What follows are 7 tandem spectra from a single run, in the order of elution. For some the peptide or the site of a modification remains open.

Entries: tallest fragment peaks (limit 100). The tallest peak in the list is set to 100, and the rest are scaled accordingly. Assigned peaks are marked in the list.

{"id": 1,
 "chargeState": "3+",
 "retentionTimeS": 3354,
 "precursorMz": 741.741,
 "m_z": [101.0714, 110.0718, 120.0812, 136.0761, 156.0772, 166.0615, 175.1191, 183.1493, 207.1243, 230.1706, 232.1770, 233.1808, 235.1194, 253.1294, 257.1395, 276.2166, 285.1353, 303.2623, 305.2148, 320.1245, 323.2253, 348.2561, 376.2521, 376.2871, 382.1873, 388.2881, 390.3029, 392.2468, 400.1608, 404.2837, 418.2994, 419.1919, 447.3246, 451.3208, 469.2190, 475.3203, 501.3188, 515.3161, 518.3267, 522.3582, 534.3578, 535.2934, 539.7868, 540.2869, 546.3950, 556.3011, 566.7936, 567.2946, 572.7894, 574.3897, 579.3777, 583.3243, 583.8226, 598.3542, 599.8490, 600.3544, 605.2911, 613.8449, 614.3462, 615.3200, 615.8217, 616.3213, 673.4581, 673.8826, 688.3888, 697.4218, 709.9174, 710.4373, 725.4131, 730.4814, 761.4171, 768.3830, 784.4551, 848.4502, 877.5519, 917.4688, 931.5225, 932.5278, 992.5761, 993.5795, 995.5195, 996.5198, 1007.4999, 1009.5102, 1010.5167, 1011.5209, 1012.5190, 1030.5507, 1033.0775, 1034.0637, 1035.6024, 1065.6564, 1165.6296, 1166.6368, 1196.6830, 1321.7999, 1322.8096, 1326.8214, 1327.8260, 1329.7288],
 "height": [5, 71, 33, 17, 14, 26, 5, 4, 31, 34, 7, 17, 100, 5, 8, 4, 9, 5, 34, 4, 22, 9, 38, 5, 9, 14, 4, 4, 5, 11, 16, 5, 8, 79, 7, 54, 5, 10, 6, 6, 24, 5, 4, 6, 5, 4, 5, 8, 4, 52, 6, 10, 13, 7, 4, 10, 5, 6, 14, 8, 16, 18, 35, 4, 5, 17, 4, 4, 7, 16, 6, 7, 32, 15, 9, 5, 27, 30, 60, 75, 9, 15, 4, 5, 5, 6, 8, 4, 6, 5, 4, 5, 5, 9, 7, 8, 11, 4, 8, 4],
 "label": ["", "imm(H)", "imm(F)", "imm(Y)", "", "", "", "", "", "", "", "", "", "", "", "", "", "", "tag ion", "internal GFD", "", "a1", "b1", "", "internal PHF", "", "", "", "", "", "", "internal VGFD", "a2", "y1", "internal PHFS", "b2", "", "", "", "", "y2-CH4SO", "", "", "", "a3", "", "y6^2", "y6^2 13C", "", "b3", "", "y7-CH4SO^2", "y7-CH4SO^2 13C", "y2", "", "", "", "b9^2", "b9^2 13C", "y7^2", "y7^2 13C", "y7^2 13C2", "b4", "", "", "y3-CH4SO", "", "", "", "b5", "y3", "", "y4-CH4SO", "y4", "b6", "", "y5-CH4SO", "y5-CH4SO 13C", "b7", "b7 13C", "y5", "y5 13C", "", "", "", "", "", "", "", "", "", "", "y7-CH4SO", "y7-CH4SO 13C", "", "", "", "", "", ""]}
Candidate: [+304.2071]-AVVVGFDPHFSYM[+15.9949]K[+304.2071] picked at isotope +2 - 99%
Matched intensity: 62%; Bonds covered: 13 of 13; Source protein: Glycerol-3-phosphate phosphatase (PGP, A6NDG6)

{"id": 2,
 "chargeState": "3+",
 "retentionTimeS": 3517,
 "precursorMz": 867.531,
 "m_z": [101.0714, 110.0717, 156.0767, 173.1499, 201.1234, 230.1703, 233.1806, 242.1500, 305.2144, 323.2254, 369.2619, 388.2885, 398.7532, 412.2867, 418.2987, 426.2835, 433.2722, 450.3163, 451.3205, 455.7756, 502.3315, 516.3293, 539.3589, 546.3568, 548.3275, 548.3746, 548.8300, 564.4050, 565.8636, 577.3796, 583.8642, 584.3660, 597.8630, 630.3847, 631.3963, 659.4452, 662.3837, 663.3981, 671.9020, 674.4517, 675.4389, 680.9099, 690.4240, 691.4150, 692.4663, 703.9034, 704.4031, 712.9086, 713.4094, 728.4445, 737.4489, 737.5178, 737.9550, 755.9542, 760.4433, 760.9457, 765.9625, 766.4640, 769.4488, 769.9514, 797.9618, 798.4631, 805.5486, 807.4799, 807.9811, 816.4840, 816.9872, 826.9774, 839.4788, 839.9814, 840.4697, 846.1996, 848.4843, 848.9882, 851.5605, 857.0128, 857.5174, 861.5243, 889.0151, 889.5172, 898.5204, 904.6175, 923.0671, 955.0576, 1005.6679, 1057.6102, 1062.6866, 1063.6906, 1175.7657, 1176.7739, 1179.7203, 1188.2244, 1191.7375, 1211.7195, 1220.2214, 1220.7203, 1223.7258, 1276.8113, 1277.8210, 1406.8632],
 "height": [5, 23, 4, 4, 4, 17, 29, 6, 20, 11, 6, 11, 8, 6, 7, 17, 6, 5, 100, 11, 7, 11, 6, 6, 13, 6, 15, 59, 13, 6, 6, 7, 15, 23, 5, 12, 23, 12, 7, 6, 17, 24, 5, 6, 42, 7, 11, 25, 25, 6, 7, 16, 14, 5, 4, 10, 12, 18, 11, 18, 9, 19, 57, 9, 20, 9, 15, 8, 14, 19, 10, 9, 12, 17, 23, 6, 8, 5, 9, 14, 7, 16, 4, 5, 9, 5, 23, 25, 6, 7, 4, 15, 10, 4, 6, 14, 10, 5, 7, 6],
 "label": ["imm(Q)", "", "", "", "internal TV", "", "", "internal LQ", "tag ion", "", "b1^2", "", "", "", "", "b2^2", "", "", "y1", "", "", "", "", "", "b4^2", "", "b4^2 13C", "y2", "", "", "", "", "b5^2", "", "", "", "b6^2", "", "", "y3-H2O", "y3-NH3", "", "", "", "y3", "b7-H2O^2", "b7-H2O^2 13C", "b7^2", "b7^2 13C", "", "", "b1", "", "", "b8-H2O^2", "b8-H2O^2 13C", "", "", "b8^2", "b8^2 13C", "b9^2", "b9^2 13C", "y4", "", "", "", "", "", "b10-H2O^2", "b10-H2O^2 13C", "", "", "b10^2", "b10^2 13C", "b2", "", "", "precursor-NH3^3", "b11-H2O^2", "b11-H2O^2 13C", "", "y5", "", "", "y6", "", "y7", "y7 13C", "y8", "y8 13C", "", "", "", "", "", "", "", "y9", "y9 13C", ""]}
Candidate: [+304.2071]-K[+304.2071]NPM[+15.9949]VETLGTVLQLK[+304.2071] picked at isotope +1 - 99%
Matched intensity: 58%; Bonds covered: 13 of 14; Source protein: Tyrosine-protein phosphatase non-receptor type 11 (PTPN11, Q06124)

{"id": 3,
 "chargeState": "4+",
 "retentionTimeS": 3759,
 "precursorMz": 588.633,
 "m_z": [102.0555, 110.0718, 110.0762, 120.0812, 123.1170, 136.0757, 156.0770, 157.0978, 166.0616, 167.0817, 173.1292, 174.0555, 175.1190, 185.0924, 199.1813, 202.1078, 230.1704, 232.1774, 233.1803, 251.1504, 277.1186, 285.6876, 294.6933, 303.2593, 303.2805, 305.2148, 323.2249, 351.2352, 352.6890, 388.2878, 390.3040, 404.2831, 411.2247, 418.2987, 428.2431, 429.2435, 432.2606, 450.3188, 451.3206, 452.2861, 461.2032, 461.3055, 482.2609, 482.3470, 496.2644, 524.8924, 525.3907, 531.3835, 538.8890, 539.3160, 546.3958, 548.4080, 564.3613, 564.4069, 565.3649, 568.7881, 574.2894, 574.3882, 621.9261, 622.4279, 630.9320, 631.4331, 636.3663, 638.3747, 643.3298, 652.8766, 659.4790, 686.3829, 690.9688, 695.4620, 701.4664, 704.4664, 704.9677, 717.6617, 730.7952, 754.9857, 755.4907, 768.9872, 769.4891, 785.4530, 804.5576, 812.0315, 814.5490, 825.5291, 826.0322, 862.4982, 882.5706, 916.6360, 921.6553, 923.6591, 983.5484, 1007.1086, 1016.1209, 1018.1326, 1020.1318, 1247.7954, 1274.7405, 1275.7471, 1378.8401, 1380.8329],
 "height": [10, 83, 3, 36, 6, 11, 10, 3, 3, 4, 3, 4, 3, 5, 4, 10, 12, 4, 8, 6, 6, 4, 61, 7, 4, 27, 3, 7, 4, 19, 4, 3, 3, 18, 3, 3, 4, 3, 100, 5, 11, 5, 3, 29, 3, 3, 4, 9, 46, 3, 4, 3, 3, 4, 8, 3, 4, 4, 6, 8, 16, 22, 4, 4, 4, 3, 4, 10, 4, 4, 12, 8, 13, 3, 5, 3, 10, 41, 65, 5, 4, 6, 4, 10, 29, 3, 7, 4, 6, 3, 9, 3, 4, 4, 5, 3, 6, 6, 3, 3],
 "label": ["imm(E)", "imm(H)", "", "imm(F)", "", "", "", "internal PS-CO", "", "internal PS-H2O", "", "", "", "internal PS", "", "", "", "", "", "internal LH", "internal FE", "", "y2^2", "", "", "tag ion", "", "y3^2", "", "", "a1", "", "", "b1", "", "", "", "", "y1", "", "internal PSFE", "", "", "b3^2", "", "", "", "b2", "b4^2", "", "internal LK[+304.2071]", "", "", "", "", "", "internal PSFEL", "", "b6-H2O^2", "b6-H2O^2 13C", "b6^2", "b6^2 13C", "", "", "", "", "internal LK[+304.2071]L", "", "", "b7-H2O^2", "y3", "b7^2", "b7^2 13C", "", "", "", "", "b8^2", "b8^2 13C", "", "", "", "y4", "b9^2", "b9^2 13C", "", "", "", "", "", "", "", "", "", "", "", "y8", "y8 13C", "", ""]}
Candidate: [+304.2071]-ILK[+304.2071]LPSFELLHK[+304.2071] picked at isotope +1 - 99%
Matched intensity: 70%; Bonds covered: 10 of 11; Source protein: DNA damage-binding protein 1 (DDB1, Q16531)

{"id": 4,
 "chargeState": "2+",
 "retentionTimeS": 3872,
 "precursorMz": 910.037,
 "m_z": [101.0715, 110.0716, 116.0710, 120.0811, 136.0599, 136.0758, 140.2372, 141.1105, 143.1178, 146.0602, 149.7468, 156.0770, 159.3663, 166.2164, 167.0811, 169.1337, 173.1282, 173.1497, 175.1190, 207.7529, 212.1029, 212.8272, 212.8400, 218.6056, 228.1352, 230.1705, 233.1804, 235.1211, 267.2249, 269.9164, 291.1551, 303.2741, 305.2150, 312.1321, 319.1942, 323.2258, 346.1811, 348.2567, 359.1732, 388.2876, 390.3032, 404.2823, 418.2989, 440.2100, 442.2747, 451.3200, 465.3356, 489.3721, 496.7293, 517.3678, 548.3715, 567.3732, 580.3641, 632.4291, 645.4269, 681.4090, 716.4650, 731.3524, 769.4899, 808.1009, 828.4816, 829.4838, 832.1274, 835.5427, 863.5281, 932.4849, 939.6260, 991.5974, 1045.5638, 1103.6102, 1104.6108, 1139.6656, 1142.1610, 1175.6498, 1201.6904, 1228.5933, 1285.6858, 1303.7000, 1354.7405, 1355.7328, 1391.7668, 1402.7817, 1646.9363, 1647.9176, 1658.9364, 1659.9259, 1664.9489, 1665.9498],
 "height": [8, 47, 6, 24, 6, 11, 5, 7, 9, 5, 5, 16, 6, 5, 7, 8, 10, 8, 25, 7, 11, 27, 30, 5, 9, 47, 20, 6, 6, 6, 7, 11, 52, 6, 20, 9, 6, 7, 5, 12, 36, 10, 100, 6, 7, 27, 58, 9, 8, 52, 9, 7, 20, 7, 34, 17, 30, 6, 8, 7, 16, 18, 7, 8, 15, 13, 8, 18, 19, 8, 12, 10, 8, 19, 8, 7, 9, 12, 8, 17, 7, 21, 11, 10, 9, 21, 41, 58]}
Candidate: not identified

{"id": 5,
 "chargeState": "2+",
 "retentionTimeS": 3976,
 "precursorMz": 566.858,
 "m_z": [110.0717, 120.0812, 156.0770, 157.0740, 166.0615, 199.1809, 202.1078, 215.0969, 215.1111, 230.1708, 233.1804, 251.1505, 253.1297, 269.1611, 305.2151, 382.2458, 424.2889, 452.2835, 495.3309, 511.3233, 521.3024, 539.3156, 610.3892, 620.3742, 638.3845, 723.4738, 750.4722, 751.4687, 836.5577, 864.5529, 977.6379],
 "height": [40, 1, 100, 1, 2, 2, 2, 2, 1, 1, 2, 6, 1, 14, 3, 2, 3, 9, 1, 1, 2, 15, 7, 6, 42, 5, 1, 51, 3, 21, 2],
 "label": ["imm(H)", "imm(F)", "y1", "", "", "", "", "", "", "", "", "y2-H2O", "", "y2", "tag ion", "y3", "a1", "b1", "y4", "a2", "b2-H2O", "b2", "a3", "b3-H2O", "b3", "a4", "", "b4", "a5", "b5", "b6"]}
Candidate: [+304.2071]-FSVLLLH - 99%
Matched intensity: 96%; Bonds covered: 6 of 6; Source protein: Putative protein-lysine deacylase ABHD14B (ABHD14B, Q96IU4)

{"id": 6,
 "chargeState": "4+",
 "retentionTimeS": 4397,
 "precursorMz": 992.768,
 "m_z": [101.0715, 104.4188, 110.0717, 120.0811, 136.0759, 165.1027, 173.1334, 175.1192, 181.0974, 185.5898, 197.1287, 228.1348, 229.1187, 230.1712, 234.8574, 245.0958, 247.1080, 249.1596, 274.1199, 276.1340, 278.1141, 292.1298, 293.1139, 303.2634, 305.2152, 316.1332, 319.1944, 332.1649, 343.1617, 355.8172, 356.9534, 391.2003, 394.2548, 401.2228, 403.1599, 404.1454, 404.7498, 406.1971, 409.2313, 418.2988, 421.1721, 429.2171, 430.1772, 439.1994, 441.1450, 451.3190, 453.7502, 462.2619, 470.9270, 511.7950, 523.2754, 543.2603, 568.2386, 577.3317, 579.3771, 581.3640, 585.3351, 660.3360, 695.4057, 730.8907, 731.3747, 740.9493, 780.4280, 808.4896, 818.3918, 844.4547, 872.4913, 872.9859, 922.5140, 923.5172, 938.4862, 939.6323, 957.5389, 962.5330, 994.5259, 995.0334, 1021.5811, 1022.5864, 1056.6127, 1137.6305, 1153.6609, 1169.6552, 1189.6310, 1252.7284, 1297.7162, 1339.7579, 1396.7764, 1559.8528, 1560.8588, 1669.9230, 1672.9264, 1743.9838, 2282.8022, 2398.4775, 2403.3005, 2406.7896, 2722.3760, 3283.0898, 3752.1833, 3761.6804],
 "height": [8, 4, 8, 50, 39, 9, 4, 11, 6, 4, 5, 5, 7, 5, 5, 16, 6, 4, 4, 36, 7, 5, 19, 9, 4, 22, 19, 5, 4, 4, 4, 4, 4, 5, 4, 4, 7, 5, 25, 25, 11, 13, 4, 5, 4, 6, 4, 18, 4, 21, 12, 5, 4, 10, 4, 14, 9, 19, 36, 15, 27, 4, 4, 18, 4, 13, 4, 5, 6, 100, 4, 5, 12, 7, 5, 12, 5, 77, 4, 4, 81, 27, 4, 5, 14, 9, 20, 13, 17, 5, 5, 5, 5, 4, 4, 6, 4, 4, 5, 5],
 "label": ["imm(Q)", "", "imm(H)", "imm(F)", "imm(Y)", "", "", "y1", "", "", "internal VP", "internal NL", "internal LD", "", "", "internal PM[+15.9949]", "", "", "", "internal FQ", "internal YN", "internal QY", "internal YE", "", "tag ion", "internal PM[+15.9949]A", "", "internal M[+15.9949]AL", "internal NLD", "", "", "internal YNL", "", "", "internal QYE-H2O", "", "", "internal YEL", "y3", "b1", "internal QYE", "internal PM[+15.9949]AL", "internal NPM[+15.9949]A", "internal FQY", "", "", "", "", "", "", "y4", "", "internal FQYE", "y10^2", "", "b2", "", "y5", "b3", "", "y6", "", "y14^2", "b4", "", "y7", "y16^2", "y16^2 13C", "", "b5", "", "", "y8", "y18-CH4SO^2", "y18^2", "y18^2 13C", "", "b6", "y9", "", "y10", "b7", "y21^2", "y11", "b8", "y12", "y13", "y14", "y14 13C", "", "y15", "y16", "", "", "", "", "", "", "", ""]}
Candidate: [+304.2071]-LYNLDVFQYELYNPM[+15.9949]ALYGSVPVLLAHNPHR picked at isotope +1 - 70%; [+304.2071]-LYNLDVFQYELYN[+0.9840]PM[+15.9949]ALYGSVPVLLAHNPHR - 25%
The 1 Da shift has two readings: isotope or deamidation.
Source protein: Neutral alpha-glucosidase AB (GANAB, Q14697)

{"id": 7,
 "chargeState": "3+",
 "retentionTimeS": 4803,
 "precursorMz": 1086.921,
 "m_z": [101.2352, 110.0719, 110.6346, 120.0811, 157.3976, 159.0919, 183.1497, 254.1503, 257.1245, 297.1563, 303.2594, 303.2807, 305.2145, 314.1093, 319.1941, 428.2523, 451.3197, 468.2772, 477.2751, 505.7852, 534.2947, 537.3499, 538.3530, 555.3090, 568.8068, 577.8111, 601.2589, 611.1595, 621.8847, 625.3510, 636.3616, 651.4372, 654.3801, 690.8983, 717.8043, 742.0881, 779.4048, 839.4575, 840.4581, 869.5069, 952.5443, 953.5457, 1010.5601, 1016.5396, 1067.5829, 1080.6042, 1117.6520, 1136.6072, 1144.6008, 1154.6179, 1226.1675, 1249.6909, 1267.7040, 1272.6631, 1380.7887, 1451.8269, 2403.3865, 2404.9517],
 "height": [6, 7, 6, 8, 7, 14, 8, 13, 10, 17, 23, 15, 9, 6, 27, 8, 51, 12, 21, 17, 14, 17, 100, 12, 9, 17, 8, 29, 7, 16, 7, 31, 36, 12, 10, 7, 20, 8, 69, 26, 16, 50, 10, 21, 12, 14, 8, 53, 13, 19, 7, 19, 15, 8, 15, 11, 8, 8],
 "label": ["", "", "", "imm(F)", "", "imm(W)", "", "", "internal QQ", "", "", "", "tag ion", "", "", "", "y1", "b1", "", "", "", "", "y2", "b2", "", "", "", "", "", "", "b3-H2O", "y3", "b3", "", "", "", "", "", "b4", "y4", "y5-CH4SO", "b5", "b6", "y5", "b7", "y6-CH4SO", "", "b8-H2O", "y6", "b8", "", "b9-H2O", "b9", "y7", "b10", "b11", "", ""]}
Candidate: [+304.2071]-YSVWIGGSILASLSTFQQM[+15.9949]W[+31.9898]ISK[+304.2071] - 90%
Matched intensity: 63%; Bonds covered: 18 of 22

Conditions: This one is from Homo sapiens. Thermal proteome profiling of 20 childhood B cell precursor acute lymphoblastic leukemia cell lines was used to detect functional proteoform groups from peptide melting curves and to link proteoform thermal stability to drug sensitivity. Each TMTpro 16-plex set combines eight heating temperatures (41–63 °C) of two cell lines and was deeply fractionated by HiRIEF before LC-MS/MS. Cells heated 3 min at 8 temperatures (41–63 °C), freeze-thaw lysis, soluble fraction digested with Lys-C/trypsin, TMTpro 16-plex labeled (two cell lines per set), HiRIEF fractionation (pI 3-10), nanoLC C18 on Q Exactive HF, DDA top5 HCD. Sample conditions: material: cells; health: childhood B cell precursor acute lymphoblastic leukemia; extract: soluble protein after heat treatment; fraction: 55. Proteolysis was carried out with trypsin. Instrument used: Q Exactive HF. Fragmentation used: HCD.